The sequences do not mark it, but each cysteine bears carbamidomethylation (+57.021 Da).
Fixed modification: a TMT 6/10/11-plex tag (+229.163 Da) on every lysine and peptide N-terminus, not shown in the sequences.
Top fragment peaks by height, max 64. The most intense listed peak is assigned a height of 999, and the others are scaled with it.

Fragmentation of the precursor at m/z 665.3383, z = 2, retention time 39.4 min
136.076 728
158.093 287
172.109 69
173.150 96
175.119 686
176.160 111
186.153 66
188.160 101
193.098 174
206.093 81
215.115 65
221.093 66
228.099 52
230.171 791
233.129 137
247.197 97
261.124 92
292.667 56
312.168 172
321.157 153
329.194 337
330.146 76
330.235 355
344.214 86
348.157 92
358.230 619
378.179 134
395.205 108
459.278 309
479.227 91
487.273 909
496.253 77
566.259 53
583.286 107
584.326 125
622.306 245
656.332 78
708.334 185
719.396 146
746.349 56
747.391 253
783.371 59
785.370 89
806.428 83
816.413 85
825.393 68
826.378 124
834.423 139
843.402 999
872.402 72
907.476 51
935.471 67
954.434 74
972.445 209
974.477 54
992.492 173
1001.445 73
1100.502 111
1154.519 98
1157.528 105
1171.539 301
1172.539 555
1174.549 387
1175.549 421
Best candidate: QEPYSTGYR (firm, 99%)
Chemical formula: C56[13C]4H89N14[15N]O19
Precursor mass error: +4.3 ppm
Bond coverage: 8 of 8
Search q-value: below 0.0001
Protein: ArfGAP with dual PH domains 1 (Adap1, E9PY16)
Location: 124-132
Protein's organism: Mus musculus
Observed mass: 1328.662 Da
Fragment assignments:
136.076,immonium Y
158.093,y1-NH3
175.119,y1
193.098,internal-GY-CO
221.093,internal-GY
230.171,intact tag
233.129,internal-PY-CO
261.124,internal-PY
321.157,y2-NH3
330.146,internal-PYS-H2O
330.235,a1
348.157,internal-PYS
358.230,b1
378.179,y3-NH3
395.205,y3
459.278,a2
479.227,y4-NH3
487.273,b2
496.253,y4
566.259,y5-NH3
583.286,y5
584.326,b3
656.332,parent-H2O 2+
719.396,a4
746.349,y6
747.391,b4
806.428,a5
816.413,b5-H2O
825.393,y7-H2O
826.378,y7-NH3
834.423,b5
843.402,y7
907.476,a6
935.471,b6
954.434,y8-H2O
972.445,y8
974.477,b7-H2O
992.492,b7

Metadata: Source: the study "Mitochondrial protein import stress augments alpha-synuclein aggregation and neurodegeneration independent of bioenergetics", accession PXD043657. Sample source (organism): Mus musculus. Sample details: material: spinal cord, Triton X-100 insoluble fraction; extract: 0.5% Triton X-100 insoluble fraction. Peptides were generated by digestion with trypsin. Data were collected on Orbitrap Fusion Lumos.